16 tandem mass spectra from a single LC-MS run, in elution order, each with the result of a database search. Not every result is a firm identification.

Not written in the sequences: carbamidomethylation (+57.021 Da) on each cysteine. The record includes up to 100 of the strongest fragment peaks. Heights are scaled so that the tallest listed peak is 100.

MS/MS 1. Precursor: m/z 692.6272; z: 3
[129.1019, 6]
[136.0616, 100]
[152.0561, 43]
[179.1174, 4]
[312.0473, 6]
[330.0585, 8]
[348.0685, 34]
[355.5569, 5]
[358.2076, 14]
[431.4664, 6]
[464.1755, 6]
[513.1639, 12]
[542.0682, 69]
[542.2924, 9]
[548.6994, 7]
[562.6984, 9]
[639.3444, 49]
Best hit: ADHRS[+79.9663]S[+79.9663]PNVANQPPSPGGK
Estimated probability: 0.90
Chemical formula: C79H128N28O34P2
Theoretical neutral mass: 2074.8623 Da
Explained intensity: 27%
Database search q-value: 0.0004
Protein match: Afadin (AFDN, P55196)
Order not shown by the fragments: A1-N8, A10-Q12, P14-S15, P16-K19
Ion assignments: 358.2076 = y4, 542.2924 = y6, 639.3444 = y7, 513.1639 = b8^2+, 562.6984 = b9^2+, 129.1019 = y1-H2O, 464.1755 = b8-H3PO4^2+

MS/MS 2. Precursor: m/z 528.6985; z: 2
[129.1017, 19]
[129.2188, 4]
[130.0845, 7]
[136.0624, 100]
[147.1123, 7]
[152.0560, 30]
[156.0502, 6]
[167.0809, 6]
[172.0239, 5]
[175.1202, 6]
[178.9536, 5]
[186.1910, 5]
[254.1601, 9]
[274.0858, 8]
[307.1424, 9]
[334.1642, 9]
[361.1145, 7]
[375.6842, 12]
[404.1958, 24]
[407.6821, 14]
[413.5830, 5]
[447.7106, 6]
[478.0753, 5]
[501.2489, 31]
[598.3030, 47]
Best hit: SGM[+15.9949]S[+79.9663]PPPCK
Estimated probability: 0.98
Chemical formula: C39H66N11O17PS2
Theoretical neutral mass: 1055.3817 Da
Explained intensity: 47%
Protein match: Epithelial splicing regulatory protein 2 (ESRP2, Q9H6T0)
Order not shown by the fragments: S1-S4
Ion assignments: 147.1123 = y1, 307.1424 = y2, 404.1958 = y3, 501.2489 = y4, 598.3030 = y5, 129.1017 = y1-H2O, 130.0845 = y1-NH3, 334.1642 = y6-H3PO4^2+, 407.6821 = y7-H3PO4^2+, 274.0858 = b3-H2O, 361.1145 = b4-H3PO4

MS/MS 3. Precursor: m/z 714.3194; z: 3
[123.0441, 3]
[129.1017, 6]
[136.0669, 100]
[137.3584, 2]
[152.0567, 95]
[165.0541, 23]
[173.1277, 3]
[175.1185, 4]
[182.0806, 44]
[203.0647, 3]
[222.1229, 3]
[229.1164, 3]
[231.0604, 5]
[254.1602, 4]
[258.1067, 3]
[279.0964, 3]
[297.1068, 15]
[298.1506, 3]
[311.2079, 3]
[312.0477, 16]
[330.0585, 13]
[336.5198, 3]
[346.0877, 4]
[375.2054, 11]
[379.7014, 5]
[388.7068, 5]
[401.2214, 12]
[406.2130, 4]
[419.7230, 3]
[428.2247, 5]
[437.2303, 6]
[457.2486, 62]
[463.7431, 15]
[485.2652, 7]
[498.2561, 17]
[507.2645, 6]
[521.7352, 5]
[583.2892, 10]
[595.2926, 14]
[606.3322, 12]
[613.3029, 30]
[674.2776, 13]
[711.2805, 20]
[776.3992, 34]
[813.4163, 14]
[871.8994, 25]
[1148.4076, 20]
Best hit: RPPGPTTS[+79.9663]PASTSLSS[+79.9663]PGQR
Estimated probability: 0.55
Close rivals: RPPGPTT[+79.9663]SPASTSLSS[+79.9663]PGQR, probability 0.20; RPPGPTTS[+79.9663]PASTSLS[+79.9663]SPGQR, probability 0.10
Protein match: 1-phosphatidylinositol 4,5-bisphosphate phosphodiesterase beta-3 (PLCB3, Q01970)
Ion assignments under the best match: 175.1185 = y1, 457.2486 = y4, 711.2805 = y6, 254.1602 = b2, 606.3322 = b6, 521.7352 = b10^2+, 613.3029 = y6-H3PO4, 813.4163 = y8-H3PO4, 776.3992 = b8-H3PO4, 388.7068 = b8-H3PO4^2+, 437.2303 = b9-H3PO4^2+

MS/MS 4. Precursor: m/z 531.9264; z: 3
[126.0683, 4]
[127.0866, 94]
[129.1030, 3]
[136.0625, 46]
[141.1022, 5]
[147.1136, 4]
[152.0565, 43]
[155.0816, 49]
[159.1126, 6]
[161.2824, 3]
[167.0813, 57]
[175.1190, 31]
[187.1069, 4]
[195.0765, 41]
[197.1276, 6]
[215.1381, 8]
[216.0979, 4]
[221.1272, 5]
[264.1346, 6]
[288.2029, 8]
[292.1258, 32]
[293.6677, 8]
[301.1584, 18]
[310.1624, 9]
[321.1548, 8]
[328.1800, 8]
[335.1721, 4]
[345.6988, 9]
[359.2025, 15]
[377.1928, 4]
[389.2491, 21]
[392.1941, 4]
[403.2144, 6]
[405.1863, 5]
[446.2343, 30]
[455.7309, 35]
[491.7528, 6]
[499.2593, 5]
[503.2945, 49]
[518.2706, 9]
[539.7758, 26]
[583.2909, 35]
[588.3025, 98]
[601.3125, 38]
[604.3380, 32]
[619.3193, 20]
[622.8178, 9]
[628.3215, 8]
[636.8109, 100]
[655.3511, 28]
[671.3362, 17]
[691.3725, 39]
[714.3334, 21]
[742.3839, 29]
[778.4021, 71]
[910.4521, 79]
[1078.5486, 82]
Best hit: S[+79.9663]PTHLTVSSTNTLR
Estimated probability: 0.90
Chemical formula: C63H109N20O26P
Theoretical neutral mass: 1592.7560 Da
Explained intensity: 26%
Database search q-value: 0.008
Protein match: Probable JmjC domain-containing histone demethylation protein 2C (JMJD1C, Q15652)
Order not shown by the fragments: S1-V7
Ion assignments: 175.1190 = y1, 288.2029 = y2, 389.2491 = y3, 503.2945 = y4, 604.3380 = y5, 691.3725 = y6, 778.4021 = y7, 293.6677 = y5-H2O^2+, 167.0813 = b2-H3PO4, 405.1863 = b4-H3PO4, 518.2706 = b5-H3PO4, 619.3193 = b6-H3PO4, 310.1624 = b6-H3PO4^2+, 403.2144 = b8-H3PO4^2+, 499.2593 = parent-H3PO4^3+

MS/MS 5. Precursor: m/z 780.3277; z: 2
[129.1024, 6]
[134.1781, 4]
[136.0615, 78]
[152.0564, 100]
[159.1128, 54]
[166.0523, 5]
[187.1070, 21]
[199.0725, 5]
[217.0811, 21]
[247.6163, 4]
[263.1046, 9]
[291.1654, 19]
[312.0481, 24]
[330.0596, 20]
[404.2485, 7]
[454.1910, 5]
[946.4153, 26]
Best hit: SVSEINS[+79.9663]DDELSGK
Estimated probability: 0.85
Chemical formula: C59H99N16O31P
Theoretical neutral mass: 1558.6400 Da
Explained intensity: 33%
Protein match: TATA element modulatory factor (TMF1, P82094)
Order not shown by the fragments: S1-V2, S3-E10, S12-K14
Ion assignments: 291.1654 = y3, 404.2485 = y4, 187.1070 = b2, 129.1024 = y1-H2O, 946.4153 = y9-H3PO4, 159.1128 = a2

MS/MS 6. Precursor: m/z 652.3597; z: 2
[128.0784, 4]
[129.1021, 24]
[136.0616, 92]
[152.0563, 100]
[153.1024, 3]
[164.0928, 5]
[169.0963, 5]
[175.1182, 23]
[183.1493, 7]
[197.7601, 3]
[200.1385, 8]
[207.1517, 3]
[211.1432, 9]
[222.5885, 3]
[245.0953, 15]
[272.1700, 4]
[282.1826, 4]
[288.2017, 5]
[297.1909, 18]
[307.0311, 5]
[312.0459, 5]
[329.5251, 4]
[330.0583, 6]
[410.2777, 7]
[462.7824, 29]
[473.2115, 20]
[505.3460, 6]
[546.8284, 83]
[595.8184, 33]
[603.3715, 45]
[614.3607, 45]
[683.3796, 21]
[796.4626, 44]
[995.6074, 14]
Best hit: IPAKLS[+79.9663]PTQLR
Estimated probability: 0.99
Chemical formula: C55H99N16O18P
Theoretical neutral mass: 1302.7061 Da
Explained intensity: 58%
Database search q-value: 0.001
Protein match: Protein timeless homolog (TIMELESS, Q9UNS1)
Order not shown by the fragments: L5-S6, P7-Q9
Ion assignments: 175.1182 = y1, 288.2017 = y2, 614.3607 = y5, 595.8184 = y10^2+, 211.1432 = b2, 282.1826 = b3, 410.2777 = b4, 683.3796 = y6-H3PO4, 796.4626 = y7-H3PO4, 462.7824 = y8-H3PO4^2+, 995.6074 = y9-H3PO4, 546.8284 = y10-H3PO4^2+, 505.3460 = b5-H2O, 183.1493 = a2, 603.3715 = parent-H3PO4^2+, 169.0963 = internal PA, 200.1385 = internal AK, 297.1909 = internal PAK

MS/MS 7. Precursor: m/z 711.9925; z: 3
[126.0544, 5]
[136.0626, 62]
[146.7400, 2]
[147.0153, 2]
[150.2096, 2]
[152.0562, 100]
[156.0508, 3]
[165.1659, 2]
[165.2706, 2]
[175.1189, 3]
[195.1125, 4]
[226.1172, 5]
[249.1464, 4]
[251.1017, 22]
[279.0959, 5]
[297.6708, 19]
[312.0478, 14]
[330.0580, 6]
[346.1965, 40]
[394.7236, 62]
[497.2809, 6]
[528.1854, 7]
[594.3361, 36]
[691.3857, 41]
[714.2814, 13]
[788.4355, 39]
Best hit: DYEPPSPS[+79.9663]PAPGAPPPPPQR
Estimated probability: 0.45
Close rivals: DYEPPS[+79.9663]PSPAPGAPPPPPQR, probability 0.45
Protein match: Afadin (AFDN, P55196)
Ion assignments under the best match: 175.1189 = y1, 497.2809 = y4, 249.1464 = y4^2+, 594.3361 = y5, 297.6708 = y5^2+, 691.3857 = y6, 346.1965 = y6^2+, 788.4355 = y7, 394.7236 = y7^2+, 279.0959 = b2, 251.1017 = a2, 195.1125 = internal PP, 226.1172 = internal PQ

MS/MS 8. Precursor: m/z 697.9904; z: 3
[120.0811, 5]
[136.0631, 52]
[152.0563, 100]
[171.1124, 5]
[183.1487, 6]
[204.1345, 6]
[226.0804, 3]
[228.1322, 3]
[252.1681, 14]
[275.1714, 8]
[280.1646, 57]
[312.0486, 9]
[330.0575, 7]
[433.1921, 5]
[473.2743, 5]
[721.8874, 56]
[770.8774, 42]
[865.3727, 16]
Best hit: SSS[+79.9663]PLPTVQLHPQS[+79.9663]PTAGK
Estimated probability: 0.55
Close rivals: S[+79.9663]SSPLPTVQLHPQS[+79.9663]PTAGK, probability 0.15; SS[+79.9663]SPLPTVQLHPQS[+79.9663]PTAGK, probability 0.15
Protein match: Protocadherin-7 (PCDH7, O60245)
Ion assignments under the best match: 204.1345 = y2, 275.1714 = y3, 473.2743 = y5, 865.3727 = y8, 433.1921 = y8^2+, 770.8774 = y14^2+, 228.1322 = y5-H2O^2+, 721.8874 = y14-H3PO4^2+

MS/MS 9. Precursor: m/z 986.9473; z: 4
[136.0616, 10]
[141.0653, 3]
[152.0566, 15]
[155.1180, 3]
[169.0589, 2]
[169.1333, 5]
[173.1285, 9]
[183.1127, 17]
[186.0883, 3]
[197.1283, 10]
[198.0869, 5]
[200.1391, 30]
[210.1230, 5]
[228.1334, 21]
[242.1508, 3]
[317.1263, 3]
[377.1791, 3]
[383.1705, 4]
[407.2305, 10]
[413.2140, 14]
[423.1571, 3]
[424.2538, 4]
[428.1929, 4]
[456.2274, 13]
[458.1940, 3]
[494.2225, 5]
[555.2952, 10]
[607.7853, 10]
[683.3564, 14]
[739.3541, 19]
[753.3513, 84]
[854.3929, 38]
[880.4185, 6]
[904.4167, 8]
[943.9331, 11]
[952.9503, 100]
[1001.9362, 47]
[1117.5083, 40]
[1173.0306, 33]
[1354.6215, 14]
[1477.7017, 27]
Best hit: QVPVMQGTGMQGASIQGGSQPGGFS[+79.9663]PGQNQVTPQDHEK
Estimated probability: 0.90
Chemical formula: C161H255N50O60PS2
Theoretical neutral mass: 3943.7619 Da
Explained intensity: 79%
Protein match: Cleavage stimulation factor subunit 2 (CSTF2, P33240)
Order not shown by the fragments: Q1-V2, P3-V4, G7-Q20, P21-S25, P26-V31, P33-D35, H36-K38
Ion assignments: 413.2140 = y3, 753.3513 = y6, 377.1791 = y6^2+, 854.3929 = y7, 1477.7017 = y13, 739.3541 = y13^2+, 1001.9362 = y18^2+, 228.1334 = b2, 424.2538 = b4, 555.2952 = b5, 683.3564 = b6, 904.4167 = y17-H3PO4^2+, 952.9503 = y18-H3PO4^2+, 1117.5083 = y22-H3PO4^2+, 210.1230 = b2-H2O, 407.2305 = b4-NH3, 1354.6215 = b14-H2O, 200.1391 = a2, 169.1333 = internal VP-CO, 186.0883 = internal QG, 197.1283 = internal VP, 242.1508 = internal IQ, 317.1263 = internal MQG, 456.2274 = internal PVMQ

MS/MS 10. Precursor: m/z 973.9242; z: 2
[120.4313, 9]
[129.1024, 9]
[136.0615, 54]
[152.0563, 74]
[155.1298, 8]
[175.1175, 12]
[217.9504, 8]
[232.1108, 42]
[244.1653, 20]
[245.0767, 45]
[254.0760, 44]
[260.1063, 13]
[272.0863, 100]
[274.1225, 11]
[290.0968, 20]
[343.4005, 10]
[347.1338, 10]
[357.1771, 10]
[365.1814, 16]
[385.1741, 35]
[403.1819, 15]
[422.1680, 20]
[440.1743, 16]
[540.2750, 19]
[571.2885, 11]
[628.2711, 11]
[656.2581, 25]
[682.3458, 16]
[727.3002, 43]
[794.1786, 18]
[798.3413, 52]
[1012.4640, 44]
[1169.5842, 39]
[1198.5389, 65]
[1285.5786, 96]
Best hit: DSSLCVSGETLAAGTSS[+79.9663]PK
Estimated probability: 0.70
Close rivals: DSSLCVSGETLAAGTS[+79.9663]SPK, probability 0.20; DSSLCVSGETLAAGT[+79.9663]SSPK, probability 0.10
Protein match: TATA element modulatory factor (TMF1, P82094)
Ion assignments under the best match: 244.1653 = y2, 656.2581 = y6, 727.3002 = y7, 798.3413 = y8, 1012.4640 = y10, 1198.5389 = y12, 1285.5786 = y13, 290.0968 = b3, 403.1819 = b4, 129.1024 = y1-H2O, 272.0863 = b3-H2O, 385.1741 = b4-H2O, 232.1108 = internal CV-CO, 260.1063 = internal CV, 274.1225 = internal LC

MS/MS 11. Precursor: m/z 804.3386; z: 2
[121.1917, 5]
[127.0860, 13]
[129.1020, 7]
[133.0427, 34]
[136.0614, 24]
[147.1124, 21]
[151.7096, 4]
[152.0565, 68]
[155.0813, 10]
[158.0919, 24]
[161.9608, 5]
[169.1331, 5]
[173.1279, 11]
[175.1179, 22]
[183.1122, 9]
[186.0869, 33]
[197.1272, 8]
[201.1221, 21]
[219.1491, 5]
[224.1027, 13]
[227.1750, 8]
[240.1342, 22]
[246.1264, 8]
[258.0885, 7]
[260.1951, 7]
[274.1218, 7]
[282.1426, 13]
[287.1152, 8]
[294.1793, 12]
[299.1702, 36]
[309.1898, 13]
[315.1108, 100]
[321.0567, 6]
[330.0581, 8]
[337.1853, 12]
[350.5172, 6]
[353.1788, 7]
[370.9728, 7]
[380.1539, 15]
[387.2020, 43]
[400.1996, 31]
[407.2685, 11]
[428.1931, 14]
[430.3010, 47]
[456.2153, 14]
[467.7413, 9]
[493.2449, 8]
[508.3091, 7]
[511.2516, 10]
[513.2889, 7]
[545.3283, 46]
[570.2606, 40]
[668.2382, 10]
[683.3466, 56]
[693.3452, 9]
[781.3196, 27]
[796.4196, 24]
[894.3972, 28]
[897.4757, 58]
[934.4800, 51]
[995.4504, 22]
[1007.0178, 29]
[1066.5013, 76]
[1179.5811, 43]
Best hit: LSS[+79.9663]SSATLLNS[+79.9663]PDR
Estimated probability: 0.60
Close rivals: LSSS[+79.9663]SATLLNS[+79.9663]PDR, probability 0.25; LSSSS[+79.9663]ATLLNS[+79.9663]PDR, probability 0.10
Protein match: Ensconsin (MAP7, Q14244)
Ion assignments under the best match: 175.1179 = y1, 387.2020 = y3, 668.2382 = y5, 781.3196 = y6, 894.3972 = y7, 995.4504 = y8, 201.1221 = b2, 158.0919 = y1-NH3, 456.2153 = y4-H3PO4, 570.2606 = y5-H3PO4, 683.3466 = y6-H3PO4, 796.4196 = y7-H3PO4, 897.4757 = y8-H3PO4, 183.1122 = b2-H2O, 173.1279 = a2

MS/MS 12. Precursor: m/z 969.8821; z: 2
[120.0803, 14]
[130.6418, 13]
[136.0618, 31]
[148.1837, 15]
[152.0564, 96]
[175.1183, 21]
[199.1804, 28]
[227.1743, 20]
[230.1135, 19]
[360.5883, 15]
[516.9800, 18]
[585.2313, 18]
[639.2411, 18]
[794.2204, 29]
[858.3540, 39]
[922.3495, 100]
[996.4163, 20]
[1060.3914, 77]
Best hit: LLQTCFSS[+79.9663]PADDSM[+15.9949]DR
Estimated probability: 0.70
Close rivals: LLQTCFS[+79.9663]SPADDSM[+15.9949]DR, probability 0.15
Protein match: Hsp70-binding protein 1 (HSPBP1, Q9NZL4)
Ion assignments under the best match: 175.1183 = y1, 639.2411 = y5, 922.3495 = y8, 227.1743 = b2, 858.3540 = y8-CH4SO, 199.1804 = a2, 120.0803 = immonium F

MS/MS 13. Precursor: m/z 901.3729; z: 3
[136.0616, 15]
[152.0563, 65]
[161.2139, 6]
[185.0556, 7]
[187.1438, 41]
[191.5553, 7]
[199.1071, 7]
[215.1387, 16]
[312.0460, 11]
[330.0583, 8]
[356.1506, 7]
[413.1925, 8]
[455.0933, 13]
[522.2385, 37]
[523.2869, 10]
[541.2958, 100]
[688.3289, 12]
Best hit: TLS[+79.9663]VAAAFNEDEDSEPEEM[+15.9949]PPEAK
Estimated probability: 0.35
Close rivals: TLSVAAAFNEDEDS[+79.9663]EPEEM[+15.9949]PPEAK, probability 0.25
Ion assignments under the best match: 541.2958 = y5, 688.3289 = y6, 522.2385 = y9^2+, 215.1387 = b2, 523.2869 = y5-H2O, 187.1438 = a2

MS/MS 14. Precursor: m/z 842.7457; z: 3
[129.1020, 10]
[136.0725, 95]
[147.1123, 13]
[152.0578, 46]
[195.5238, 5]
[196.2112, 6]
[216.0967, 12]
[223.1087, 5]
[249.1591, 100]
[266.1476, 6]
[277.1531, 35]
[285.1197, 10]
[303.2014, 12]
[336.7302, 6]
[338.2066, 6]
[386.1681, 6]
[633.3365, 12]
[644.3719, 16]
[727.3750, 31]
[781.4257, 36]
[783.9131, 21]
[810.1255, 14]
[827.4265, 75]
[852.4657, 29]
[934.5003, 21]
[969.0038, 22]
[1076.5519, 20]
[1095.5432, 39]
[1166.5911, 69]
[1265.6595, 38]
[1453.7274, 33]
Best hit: IYSQS[+79.9663]TLSLSTVANEAHNNLGVK
Estimated probability: 0.85
Close rivals: IYSQST[+79.9663]LSLSTVANEAHNNLGVK, probability 0.10; IYS[+79.9663]QSTLSLSTVANEAHNNLGVK, probability 0.05
Chemical formula: C105H173N30O40P
Theoretical neutral mass: 2525.2163 Da
Explained intensity: 77%
Protein match: Calmodulin-regulated spectrin-associated protein 3 (CAMSAP3, Q9P1Y5)
Order not shown by the fragments: I1-Y2, S3-S5, T6-L7, S10-T11, N14-E15, N18-L20, G21-V22
Ion assignments under the best match: 147.1123 = y1, 303.2014 = y3, 644.3719 = y6, 781.4257 = y7, 852.4657 = y8, 1095.5432 = y10, 1166.5911 = y11, 1265.6595 = y12, 633.3365 = y12^2+, 1453.7274 = y14, 727.3750 = y14^2+, 783.9131 = y15^2+, 827.4265 = y16^2+, 934.5003 = y18^2+, 277.1531 = b2, 129.1020 = y1-H2O, 969.0038 = y19-H3PO4^2+, 1076.5519 = y21-H3PO4^2+, 249.1591 = a2, 216.0967 = internal SQ, 386.1681 = internal ANEA

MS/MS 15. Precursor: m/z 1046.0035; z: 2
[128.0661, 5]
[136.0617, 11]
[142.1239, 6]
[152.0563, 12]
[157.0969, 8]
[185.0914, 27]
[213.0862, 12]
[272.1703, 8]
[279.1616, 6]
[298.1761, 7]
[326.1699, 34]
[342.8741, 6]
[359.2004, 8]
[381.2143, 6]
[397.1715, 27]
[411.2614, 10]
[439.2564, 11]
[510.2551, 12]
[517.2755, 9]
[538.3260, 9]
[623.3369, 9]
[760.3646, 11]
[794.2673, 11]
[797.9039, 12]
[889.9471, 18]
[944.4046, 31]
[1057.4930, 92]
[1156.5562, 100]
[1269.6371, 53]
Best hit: LTPSPDIIVLS[+79.9663]DNEASSPR
Estimated probability: 0.95
Chemical formula: C86H144N23O35P
Theoretical neutral mass: 2089.9933 Da
Explained intensity: 87%
Protein match: Transcriptional repressor p66-beta (GATAD2B, Q8WXI9)
Order not shown by the fragments: L1-D12, N13-E14, A15-S16, P18-R19
Ion assignments: 272.1703 = y2, 359.2004 = y3, 517.2755 = y5, 760.3646 = y7, 944.4046 = y9-H3PO4, 1057.4930 = y10-H3PO4, 1156.5562 = y11-H3PO4, 1269.6371 = y12-H3PO4, 797.9039 = y15-H3PO4^2+, 889.9471 = y17-H3PO4^2+, 381.2143 = b4-H2O, 157.0969 = internal PS-CO, 185.0914 = internal PS, 213.0862 = internal PD, 326.1699 = internal PDI, 397.1715 = internal PSPD, 439.2564 = internal PDII, 510.2551 = internal PSPDI, 538.3260 = internal PDIIV, 623.3369 = internal PSPDII

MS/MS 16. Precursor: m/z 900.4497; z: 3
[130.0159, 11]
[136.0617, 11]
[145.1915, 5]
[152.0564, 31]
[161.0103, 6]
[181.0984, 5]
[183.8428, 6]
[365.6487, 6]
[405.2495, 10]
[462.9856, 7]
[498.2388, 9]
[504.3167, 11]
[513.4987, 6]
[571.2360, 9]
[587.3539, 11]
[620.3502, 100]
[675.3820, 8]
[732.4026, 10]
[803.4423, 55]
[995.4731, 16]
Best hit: T[+79.9663]PPAAAALGAPPPLVTAAGPPT[+79.9663]PPGPPR
Estimated probability: 0.60
Ion assignments: 620.3502 = y6, 995.4731 = y9, 498.2388 = y9^2+, 181.0984 = b2-H3PO4, 571.2360 = b6-H2O, 675.3820 = b8-H3PO4, 732.4026 = b9-H3PO4, 803.4423 = b10-H3PO4, 405.2495 = internal PPPL, 504.3167 = internal PPPLV

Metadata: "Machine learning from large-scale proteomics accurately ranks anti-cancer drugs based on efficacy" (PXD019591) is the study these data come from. Sample origin: Homo sapiens. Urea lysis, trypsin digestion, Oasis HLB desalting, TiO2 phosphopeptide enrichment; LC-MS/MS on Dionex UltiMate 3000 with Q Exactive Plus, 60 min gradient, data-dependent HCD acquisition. Experimental condition: material: cancer cell line. Digestion enzyme: trypsin. Acquisition was done on Q Exactive Plus.